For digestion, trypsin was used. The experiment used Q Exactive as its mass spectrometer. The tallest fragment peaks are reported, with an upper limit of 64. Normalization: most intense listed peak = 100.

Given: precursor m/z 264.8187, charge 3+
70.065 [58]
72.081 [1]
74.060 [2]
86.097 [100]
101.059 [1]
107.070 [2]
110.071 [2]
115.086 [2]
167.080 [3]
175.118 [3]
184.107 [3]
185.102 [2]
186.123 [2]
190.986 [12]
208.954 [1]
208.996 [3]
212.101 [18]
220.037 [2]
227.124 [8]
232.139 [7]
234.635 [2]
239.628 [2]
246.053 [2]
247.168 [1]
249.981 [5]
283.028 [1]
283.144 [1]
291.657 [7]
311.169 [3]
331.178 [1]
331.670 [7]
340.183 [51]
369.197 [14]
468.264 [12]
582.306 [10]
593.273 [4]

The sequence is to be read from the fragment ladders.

The 3+ precursor at m/z 264.8187 corresponds to a neutral mass of 791.434 Da.

y ladder as read from the C-terminus, with water plus a proton (19.018) as the base:
y1 175.118: +156.100 = R
y2 232.139: +57.021 = G
y3 369.197: +137.058 = H
y4 468.264: +99.067 = V
y5 582.306: +114.042 = N
From the last y ion to the intact peptide (MH+): 210.14 = a gap that fits L/I + P (order open)

So far the sequence reads (210.14 Da)NVHGR, with masses in place of the unread parts.

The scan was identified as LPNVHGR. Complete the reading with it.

210.14 = LP (calculated 210.137)
Calculated mass 791.440 Da; observed 791.434 Da.

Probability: 0.99
Assignments: 70.07 imm. P | 72.08 imm. V | 86.10 imm. L/I | 110.07 imm. H | 175.12 y1 | 184.11 int(PN-CO) | 185.10 y3^2+ | 212.10 int(PN) | 227.12 y6^3+ | 232.14 y2 | 234.64 y4^2+ | 283.14 y5-NH3^2+ | 291.66 y5^2+ | 311.17 int(PNV) | 331.67 y6-NH3^2+ | 340.18 y6^2+ | 369.20 y3 | 468.26 y4 | 582.31 y5